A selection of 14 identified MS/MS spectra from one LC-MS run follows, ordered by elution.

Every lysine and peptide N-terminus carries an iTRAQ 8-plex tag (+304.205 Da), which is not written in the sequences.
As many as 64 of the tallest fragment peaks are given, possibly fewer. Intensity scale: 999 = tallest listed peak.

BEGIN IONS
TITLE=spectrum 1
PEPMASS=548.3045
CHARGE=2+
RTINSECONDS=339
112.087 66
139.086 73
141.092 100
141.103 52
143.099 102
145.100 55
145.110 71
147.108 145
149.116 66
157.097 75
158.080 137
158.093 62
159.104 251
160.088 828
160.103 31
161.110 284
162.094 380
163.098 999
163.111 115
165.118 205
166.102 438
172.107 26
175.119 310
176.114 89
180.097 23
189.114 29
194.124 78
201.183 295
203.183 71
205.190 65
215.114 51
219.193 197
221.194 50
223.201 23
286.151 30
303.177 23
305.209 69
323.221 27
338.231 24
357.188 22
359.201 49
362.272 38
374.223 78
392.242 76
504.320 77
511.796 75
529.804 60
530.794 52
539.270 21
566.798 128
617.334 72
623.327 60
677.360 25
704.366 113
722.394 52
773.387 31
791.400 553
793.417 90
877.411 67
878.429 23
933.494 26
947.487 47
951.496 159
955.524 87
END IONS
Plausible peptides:
1) SSSGVAAGR (prob. 0.90)
Modified residues: only the fixed ones; From protein: Neuron navigator 3 (A0A3Q1HRQ2); Protein positions: 1136-1144; Organism: Acanthochromis polyacanthus
Interpreted peaks: y1 (175.119), y3 (303.177), y7 (617.334), y8 (704.366), b1 (392.242), b4 (623.327), b5 (722.394), y1-NH3 (158.093), y2-NH3 (215.114), y3-NH3 (286.151), y4-NH3 (357.188), imm R-NH3 (112.087), cleaved tag (305.209)

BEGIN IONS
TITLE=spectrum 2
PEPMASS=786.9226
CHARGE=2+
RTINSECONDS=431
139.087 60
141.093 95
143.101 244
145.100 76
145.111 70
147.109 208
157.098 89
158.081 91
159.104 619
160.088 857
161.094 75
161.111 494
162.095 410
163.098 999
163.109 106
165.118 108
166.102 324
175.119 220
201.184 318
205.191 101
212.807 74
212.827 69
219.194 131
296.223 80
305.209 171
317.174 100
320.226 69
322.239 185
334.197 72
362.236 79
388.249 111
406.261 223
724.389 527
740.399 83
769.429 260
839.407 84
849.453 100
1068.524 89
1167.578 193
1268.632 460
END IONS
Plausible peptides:
1) TVQTDHNAVQR (prob. 0.99)
Modified residues: only the fixed ones
Interpreted peaks: y1 (175.119), y6 (724.389), y7 (839.407), y9 (1068.524), y10 (1167.578), b1 (406.261), b5 (849.453)

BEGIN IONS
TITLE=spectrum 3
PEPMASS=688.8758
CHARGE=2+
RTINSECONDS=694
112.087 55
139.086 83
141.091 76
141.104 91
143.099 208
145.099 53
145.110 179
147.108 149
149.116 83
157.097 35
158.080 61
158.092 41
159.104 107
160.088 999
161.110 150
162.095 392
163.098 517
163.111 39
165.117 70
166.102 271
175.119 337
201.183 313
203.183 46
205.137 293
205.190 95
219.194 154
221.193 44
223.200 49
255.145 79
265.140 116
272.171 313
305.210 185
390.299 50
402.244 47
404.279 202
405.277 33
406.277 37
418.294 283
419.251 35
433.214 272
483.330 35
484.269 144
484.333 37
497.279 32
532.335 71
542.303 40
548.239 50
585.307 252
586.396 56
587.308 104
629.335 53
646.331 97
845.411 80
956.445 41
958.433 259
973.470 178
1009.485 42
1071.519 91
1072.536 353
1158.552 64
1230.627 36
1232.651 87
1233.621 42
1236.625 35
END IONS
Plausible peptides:
1) VQSEVNSGPR (prob. 0.99)
Modified residues: only the fixed ones
Interpreted peaks: y1 (175.119), y2 (272.171), y6 (629.335), y8 (845.411), y9 (973.470), b1 (404.279), b2 (532.335), y1-NH3 (158.092), y2-NH3 (255.145), y9-NH3 (956.445), imm R-NH3 (112.087), cleaved tag (305.210)

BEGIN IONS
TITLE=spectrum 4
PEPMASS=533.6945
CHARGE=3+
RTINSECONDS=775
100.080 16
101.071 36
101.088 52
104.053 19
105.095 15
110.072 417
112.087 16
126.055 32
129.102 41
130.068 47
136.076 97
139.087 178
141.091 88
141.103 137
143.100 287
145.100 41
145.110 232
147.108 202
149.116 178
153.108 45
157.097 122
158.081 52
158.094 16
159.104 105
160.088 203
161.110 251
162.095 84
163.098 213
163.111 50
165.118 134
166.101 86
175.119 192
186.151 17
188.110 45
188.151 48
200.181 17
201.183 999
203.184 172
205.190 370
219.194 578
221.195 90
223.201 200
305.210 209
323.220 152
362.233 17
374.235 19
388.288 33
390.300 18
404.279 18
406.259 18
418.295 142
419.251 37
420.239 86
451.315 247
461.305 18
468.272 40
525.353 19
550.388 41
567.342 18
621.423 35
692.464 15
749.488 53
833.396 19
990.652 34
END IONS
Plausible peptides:
1) LKGAAVK (prob. 0.90)
Modified residues: only the fixed ones
Interpreted peaks: y1 (451.315), y2 (550.388), y3 (621.423), y4 (692.464), y5 (749.488), b1 (418.295), b5++ (525.353), a1 (390.300)

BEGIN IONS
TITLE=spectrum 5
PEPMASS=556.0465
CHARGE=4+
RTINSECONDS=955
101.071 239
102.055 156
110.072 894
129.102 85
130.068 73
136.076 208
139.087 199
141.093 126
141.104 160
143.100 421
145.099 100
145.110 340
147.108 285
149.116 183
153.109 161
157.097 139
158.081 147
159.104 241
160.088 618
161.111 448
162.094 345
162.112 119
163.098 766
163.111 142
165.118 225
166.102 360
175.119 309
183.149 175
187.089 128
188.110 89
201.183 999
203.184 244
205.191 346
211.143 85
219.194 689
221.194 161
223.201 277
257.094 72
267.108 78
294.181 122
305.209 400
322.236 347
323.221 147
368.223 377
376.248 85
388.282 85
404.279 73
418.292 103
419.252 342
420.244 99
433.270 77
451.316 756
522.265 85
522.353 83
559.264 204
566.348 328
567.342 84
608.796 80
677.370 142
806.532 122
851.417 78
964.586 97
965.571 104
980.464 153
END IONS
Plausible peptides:
1) NM(ox)EGVEHVPLTQDK (prob. 0.99)
Modified residues: oxidation on M2; From protein: Proteasome subunit beta (A0A3Q1FRC7); Protein positions: 181-194; Organism: Acanthochromis polyacanthus
Interpreted peaks: y1 (451.316), y2 (566.348), b1 (419.252), b5 (851.417), b6 (980.464), b7++ (559.264), b8++ (608.796), y3-NH3 (677.370), imm Q (101.071), imm E (102.055), imm H (110.072), cleaved tag (305.209)

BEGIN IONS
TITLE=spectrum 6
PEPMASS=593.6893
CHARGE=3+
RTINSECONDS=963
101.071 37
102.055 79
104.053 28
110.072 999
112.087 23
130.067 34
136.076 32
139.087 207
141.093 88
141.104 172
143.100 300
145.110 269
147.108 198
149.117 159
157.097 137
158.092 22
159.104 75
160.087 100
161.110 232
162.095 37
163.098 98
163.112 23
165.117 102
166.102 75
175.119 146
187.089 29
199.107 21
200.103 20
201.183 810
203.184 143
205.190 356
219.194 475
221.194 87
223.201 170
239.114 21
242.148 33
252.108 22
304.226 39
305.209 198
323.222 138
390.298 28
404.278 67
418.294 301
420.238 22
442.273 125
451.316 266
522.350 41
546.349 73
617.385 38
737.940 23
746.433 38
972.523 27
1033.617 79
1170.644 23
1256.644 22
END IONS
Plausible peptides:
1) LQAEPESLRK (prob. 0.90)
Modified residues: only the fixed ones
Interpreted peaks: y1 (451.316), y4++ (404.278), y6 (1033.617), b1 (418.294), b2 (546.349), b3 (617.385), b4 (746.433), b6 (972.523), a1 (390.298), imm Q (101.071), imm E (102.055), imm R-NH3 (112.087), cleaved tag (305.209)

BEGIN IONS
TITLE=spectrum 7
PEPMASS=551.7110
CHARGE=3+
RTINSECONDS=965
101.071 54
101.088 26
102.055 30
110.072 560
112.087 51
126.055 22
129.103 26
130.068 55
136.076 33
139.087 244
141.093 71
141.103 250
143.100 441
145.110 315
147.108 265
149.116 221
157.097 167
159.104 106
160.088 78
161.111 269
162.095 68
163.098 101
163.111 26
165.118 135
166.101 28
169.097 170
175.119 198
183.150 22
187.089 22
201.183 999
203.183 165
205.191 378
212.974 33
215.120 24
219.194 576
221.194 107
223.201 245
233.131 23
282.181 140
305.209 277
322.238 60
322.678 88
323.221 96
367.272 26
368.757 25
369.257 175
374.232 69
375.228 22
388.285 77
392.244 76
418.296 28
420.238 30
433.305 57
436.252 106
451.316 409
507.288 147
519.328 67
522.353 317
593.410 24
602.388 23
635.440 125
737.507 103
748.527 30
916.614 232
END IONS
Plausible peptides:
1) KPALIAK (prob. 0.90)
Modified residues: only the fixed ones
Interpreted peaks: y1 (451.316), y2 (522.353), y3 (635.440), y4 (748.527), y6 (916.614), b1 (737.507), b1++ (369.257), y1-H2O (433.305), cleaved tag (305.209)

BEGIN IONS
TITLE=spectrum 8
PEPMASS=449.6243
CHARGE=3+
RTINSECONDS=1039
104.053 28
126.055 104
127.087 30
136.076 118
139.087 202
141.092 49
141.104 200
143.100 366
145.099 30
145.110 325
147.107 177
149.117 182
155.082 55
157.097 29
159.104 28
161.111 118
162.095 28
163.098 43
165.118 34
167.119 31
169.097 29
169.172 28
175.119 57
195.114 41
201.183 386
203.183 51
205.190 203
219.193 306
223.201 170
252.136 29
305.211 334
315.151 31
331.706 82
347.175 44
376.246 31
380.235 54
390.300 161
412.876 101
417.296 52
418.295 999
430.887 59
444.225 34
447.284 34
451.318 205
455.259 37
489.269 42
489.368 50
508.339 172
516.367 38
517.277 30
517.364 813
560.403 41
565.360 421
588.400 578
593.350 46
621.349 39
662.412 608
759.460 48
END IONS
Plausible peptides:
1) IVAPPGGK (prob. 0.99)
Modified residues: only the fixed ones; From protein: Dihydropyrimidinase-related protein 2 (A0A3Q1EW07); Protein positions: 565-572; Organism: Acanthochromis polyacanthus
Interpreted peaks: y1 (451.318), y2 (508.339), y3 (565.360), y4 (662.412), y4++ (331.706), y5 (759.460), y5++ (380.235), b1 (418.295), b2 (517.364), b3 (588.400), a1 (390.300), a2 (489.368), a3 (560.403), int. PG-CO (127.087), int. PG (155.082), int. PP-CO (167.119), int. AP (169.097), int. PP (195.114), int. PPG (252.136), cleaved tag (305.211)

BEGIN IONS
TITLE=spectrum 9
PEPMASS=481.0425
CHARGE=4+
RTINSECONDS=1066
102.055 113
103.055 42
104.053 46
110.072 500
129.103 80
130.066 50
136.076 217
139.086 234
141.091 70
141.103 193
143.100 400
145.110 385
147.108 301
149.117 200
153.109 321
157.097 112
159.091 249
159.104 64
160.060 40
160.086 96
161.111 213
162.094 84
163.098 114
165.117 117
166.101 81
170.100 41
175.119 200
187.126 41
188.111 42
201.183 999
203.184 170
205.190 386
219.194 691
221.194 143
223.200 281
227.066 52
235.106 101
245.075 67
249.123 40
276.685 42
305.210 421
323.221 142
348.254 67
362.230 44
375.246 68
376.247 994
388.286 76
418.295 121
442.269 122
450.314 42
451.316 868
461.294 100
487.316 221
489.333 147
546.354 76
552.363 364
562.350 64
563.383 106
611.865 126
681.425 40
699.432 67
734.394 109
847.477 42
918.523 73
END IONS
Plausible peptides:
1) ALGKEDFTK (prob. 0.99)
Modified residues: only the fixed ones; From protein: Dihydropyrimidinase like 5b (A0A3Q1EZZ6); Protein positions: 335-343; Organism: Acanthochromis polyacanthus
Interpreted peaks: y1 (451.316), y2 (552.363), y2++ (276.685), y3 (699.432), b1 (376.247), b2 (489.333), b3 (546.354), b6++ (611.865), y3-H2O (681.425), a1 (348.254), int. GKED (734.394), imm E (102.055), cleaved tag (305.210)

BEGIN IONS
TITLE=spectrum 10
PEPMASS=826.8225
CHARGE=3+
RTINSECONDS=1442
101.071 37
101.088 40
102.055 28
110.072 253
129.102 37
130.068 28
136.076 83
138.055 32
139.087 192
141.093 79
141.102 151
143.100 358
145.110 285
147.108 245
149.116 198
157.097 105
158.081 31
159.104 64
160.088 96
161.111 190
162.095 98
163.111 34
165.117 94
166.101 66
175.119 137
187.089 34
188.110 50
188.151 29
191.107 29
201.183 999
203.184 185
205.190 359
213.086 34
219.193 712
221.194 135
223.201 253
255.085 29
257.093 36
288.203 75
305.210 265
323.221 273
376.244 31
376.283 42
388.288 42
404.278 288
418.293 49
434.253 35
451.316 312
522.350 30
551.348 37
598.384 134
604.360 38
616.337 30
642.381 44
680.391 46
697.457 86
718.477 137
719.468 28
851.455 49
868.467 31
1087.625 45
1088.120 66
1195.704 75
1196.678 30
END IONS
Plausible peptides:
1) VFEGNKPSNSIVFK (prob. 0.90)
Modified residues: only the fixed ones
Interpreted peaks: y1 (451.316), y2 (598.384), y3 (697.457), y8 (1195.704), b1 (404.278), b2 (551.348), b3 (680.391), b5 (851.455), b6++ (642.381), a1 (376.283), imm E (102.055), cleaved tag (305.210)

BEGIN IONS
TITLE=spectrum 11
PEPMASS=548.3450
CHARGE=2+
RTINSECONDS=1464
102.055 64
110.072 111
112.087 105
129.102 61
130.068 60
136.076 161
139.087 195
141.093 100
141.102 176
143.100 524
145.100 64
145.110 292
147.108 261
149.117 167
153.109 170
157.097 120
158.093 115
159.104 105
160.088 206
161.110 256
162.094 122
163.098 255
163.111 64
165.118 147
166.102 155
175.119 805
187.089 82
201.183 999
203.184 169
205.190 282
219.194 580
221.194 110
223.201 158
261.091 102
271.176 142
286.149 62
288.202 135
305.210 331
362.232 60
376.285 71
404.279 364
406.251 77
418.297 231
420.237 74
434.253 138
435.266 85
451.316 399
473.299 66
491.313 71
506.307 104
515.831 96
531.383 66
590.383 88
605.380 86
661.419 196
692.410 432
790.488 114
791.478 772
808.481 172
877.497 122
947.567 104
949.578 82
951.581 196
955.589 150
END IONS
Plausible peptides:
1) VSVAFIR (prob. 0.99)
Modified residues: only the fixed ones
Interpreted peaks: y1 (175.119), y2 (288.202), y3 (435.266), y4 (506.307), y5 (605.380), y6 (692.410), b1 (404.279), b2 (491.313), b3 (590.383), b4 (661.419), b5 (808.481), y1-NH3 (158.093), y2-NH3 (271.176), b2-H2O (473.299), a1 (376.285), imm R-NH3 (112.087), cleaved tag (305.210)

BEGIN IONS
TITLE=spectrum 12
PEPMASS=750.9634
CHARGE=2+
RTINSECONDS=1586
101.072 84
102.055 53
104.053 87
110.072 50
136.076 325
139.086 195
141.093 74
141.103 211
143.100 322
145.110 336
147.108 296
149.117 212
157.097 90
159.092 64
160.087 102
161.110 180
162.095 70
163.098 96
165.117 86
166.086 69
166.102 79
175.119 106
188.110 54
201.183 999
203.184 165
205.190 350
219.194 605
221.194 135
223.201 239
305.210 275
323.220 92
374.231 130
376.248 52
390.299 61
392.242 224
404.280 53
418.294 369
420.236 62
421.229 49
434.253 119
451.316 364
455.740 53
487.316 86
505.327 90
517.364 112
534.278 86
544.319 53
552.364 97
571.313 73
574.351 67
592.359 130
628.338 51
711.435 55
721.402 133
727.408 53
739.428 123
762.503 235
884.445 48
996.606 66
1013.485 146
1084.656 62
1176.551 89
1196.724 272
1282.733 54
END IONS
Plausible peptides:
1) SISFPLTK (prob. 0.99)
Modified residues: only the fixed ones; From protein: CAAX prenyl protease (A0A3Q1F1M7); Protein positions: 239-246; Organism: Acanthochromis polyacanthus
Interpreted peaks: y1 (451.316), y2 (552.364), y4 (762.503), y6 (996.606), b1 (392.242), b2 (505.327), b3 (592.359), b4 (739.428), b2-H2O (487.316), b3-H2O (574.351), a4 (711.435), cleaved tag (305.210)

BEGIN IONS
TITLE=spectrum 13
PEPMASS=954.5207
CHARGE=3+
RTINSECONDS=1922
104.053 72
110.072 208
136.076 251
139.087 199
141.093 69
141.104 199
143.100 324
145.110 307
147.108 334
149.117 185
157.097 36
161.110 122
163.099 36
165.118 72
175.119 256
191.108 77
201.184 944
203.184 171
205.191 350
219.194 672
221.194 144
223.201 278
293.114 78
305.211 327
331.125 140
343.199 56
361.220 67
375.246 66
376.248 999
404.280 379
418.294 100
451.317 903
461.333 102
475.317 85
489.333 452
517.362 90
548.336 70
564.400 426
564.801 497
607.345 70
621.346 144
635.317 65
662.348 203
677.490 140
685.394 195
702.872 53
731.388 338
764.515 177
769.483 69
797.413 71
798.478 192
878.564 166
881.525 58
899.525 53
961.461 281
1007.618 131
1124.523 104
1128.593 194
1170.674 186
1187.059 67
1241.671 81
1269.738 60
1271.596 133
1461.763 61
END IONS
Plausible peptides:
1) VGSHITGGDIYGMVYENSLIK (prob. 0.90)
Modified residues: only the fixed ones; From protein: H(+)-transporting two-sector ATPase (A0A3Q1EBH5); Protein positions: 143-163; Organism: Acanthochromis polyacanthus
Interpreted peaks: y1 (451.317), y2 (564.400), y3 (677.490), y4 (764.515), y5 (878.564), y6 (1007.618), y7 (1170.674), y8 (1269.738), b1 (404.280), b3 (548.336), b4 (685.394), b4++ (343.199), b5 (798.478), b6 (899.525), b9 (1128.593), b9++ (564.801), b10 (1241.671), b10++ (621.346), b11++ (702.872), b12 (1461.763), b12++ (731.388), b6-H2O (881.525), int. ENS (331.125), imm M (104.053), imm H (110.072), imm Y (136.076), cleaved tag (305.211)

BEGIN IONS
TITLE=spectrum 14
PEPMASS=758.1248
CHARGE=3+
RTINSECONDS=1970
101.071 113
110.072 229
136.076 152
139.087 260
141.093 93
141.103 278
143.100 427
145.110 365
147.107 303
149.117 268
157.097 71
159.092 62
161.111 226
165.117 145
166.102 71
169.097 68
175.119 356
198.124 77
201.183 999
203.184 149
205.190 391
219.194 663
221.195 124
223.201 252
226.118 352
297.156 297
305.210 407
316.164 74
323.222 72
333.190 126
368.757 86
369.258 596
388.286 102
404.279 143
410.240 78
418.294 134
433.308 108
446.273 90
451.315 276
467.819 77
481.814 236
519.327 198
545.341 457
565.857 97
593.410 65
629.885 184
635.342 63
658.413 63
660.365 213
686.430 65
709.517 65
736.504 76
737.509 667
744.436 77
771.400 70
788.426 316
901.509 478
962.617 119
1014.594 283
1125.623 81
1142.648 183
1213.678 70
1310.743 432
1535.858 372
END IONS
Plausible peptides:
1) KPQPAQILQDVLSAR (prob. 0.99)
Modified residues: only the fixed ones
Interpreted peaks: y1 (175.119), y3 (333.190), y4 (446.273), y5 (545.341), y6 (660.365), y7 (788.426), y8 (901.509), y9 (1014.594), y10 (1142.648), y11 (1213.678), y12 (1310.743), y14 (1535.858), b1 (737.509), b1++ (369.258), b3 (962.617), b3++ (481.814), b5++ (565.857), b6++ (629.885), b7++ (686.430), y3-NH3 (316.164), y7-NH3 (771.400), y10-NH3 (1125.623), a1 (709.517), int. QPA (297.156), int. PAQI (410.240), imm Q (101.071), cleaved tag (305.210)

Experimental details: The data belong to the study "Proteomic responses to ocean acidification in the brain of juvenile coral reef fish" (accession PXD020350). Taxon: Acanthochromis polyacanthus. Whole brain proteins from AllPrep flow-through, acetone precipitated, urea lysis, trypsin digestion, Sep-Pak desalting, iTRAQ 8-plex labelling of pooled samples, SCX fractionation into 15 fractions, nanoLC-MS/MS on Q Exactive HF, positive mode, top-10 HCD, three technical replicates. The sample: material: whole brain; time: juvenile, 5 weeks old; extract: protein, tryptic peptides, SCX fractionated; mixed channels: control and elevated CO2 (short-term, long-term, inter-generational) for sensitive and tolerant parental phenotypes. Digestion enzyme: trypsin. The experiment used Q Exactive HF as its mass spectrometer.